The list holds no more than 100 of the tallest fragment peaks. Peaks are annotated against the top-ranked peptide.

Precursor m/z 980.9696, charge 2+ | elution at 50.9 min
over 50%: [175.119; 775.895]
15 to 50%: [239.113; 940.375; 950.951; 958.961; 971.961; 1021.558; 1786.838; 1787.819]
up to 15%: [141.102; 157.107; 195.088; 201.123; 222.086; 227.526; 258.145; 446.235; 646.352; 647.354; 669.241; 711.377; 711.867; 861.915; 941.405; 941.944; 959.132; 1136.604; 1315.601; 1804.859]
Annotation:
175.119	y1+
775.895	y13++
1786.838	b16+
971.961	precursor-H2O++
239.113	b2+
1021.558	y9+
940.375	b8+
711.377	y12++
1315.601	b11+
861.915	y15++
201.123	SL internal
646.352	y6+
195.088	HG internal
1136.604	y10+
669.241	b6+
446.235	y4+
157.107	y1-H2O+
258.145	SLG internal
Likeliest peptide: THGDEERDYLVSLGVDR (confidence 99%)
Modifications: none; Calculated mass: 1959.9286 Da; Precursor error: -2.0 ppm; Backbone bonds with an ion: 9 of 16; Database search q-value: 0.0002; Protein's organism: Myxococcus xanthus; Neutral mass: 1959.925 Da; Residues whose order the peaks leave open: T1-H2, G3-D4, Y9-V11, S12-L13, G14-D16

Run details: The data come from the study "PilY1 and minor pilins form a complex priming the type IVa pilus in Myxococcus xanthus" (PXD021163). The sample material stems from Myxococcus xanthus DK 1622. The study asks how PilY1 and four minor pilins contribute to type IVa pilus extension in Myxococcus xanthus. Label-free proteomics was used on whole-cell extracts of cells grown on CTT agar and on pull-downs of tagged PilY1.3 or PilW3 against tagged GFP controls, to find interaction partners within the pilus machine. The sample: strain: DK1622 derivative. Protease: trypsin. Instrument | Q Exactive.